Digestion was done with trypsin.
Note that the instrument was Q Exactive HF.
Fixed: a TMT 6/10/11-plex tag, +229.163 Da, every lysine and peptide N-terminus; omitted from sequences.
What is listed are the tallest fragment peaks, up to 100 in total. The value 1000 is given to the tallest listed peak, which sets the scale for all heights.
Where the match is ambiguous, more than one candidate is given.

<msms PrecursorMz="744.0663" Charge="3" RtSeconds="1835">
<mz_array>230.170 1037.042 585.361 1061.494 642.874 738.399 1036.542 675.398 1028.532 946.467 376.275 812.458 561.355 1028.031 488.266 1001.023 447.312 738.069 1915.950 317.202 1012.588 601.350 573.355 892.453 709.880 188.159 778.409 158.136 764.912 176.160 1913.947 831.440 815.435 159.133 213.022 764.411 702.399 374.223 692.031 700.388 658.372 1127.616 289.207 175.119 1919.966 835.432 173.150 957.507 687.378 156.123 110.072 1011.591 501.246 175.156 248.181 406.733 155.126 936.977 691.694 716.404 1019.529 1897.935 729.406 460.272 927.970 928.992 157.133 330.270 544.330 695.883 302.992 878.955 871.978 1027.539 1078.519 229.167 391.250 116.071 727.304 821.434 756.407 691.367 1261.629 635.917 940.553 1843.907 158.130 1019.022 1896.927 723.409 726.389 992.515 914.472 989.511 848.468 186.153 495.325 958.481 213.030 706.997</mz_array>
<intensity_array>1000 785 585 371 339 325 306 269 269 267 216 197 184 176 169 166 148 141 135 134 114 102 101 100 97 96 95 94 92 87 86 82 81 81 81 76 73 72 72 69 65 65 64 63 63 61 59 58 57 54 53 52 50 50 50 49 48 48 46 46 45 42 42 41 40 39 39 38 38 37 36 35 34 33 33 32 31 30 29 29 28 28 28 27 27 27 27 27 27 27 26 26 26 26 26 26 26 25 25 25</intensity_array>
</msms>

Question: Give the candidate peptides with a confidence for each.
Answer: SGNLTEDDKHNNAK
P(correct): 99%

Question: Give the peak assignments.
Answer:
m/z 376.275: y_1
m/z 447.312: y_2
m/z 561.355: y_3
m/z 675.398: y_4
m/z 812.458: y_5
m/z 406.733: y_5++
m/z 585.361: y_6++
m/z 642.874: y_7++
m/z 700.388: y_8++
m/z 764.912: y_9++
m/z 815.435: y_10++
m/z 871.978: y_11++
m/z 928.992: y_12++
m/z 957.507: y_13++
m/z 317.202: b_1
m/z 374.223: b_2
m/z 488.266: b_3
m/z 601.350: b_4
m/z 702.399: b_5
m/z 831.440: b_6
m/z 946.467: b_7
m/z 1061.494: b_8
m/z 709.880: b_9++
m/z 778.409: b_10++
m/z 835.432: b_11++
m/z 892.453: b_12++
m/z 927.970: b_13++
m/z 544.330: y_3-NH3
m/z 658.372: y_4-NH3
m/z 289.207: a_1
m/z 460.272: a_3
m/z 573.355: a_4
m/z 738.069: prec-H2O+++
m/z 738.399: prec-NH3+++
m/z 495.325: int(KH)
m/z 723.409: int(KHNN)
m/z 110.072: imm(H)
m/z 230.170: cleaved tag

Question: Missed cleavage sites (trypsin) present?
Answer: 1 altogether: after K9.

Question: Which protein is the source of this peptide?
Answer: Plastin-3 (PLS3, F7AGA5), residues 583 to 596.